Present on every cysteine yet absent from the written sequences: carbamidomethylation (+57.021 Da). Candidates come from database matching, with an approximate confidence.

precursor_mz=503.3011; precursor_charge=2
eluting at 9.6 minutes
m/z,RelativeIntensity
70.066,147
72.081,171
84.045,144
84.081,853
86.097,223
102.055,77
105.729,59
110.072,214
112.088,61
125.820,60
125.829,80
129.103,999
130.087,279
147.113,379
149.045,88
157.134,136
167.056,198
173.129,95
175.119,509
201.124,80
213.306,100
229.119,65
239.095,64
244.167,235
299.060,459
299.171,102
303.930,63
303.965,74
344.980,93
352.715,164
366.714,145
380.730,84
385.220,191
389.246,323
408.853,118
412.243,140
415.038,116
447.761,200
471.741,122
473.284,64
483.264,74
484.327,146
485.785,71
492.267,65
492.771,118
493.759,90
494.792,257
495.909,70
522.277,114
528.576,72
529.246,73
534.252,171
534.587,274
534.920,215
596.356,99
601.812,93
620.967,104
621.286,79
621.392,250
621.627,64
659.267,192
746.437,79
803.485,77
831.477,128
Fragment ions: 175.119: y1+, 484.327: y4+, 621.392: y5+, 389.246: y6++, 229.119: b2+, 385.220: b3+, 522.277: b4+, 366.714: b6++, 831.477: b7+, 380.730: y6-NH3++, 201.124: a2+, 803.485: a7+, 494.792: parent-NH3++, 70.066: Imm-P, 72.081: Imm-V, 84.045: Imm-E-H2O, 86.097: Imm-L/I, 102.055: Imm-E, 110.072: Imm-H, 112.088: Imm-R-NH3
First choice: VERHPLVR
Conf.: 95%
Lower-ranked matches: nothing close
Modifications: none; Chemical formula: C44H76N16O11; Error: -0.3 ppm; Source protein: Kelch-like protein 40 (Klhl40, Q9D783); Protein positions: 238-245; Organism: Mus musculus; Residues whose order the peaks leave open: V1-E2, P5-L6

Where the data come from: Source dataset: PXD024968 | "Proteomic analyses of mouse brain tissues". In terms of species, the sample is from Mus musculus. The proteins had been digested by trypsin. Fragmentation by HCD; spectra measured on Q Exactive HF.